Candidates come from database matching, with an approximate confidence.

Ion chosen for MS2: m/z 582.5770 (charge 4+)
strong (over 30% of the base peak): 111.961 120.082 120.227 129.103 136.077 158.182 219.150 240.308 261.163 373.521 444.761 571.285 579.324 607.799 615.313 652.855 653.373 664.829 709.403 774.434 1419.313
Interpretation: IREGDPLEIFVDREGEVILK - uncertain, 60%
Observed mass: 2326.279 Da
Annotated peaks: b5 (571.285) | y12²⁺ (709.403) | y11²⁺ (652.855) | imm. F (120.082) | y10²⁺ (579.324) | y1-H2O (129.103)

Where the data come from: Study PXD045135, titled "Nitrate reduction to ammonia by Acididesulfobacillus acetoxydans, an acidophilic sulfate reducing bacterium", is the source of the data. Sample: Acididesulfobacillus acetoxydans. Protein digestion was performed with trypsin. Recorded with HCD fragmentation (instrument: Orbitrap Exploris 480).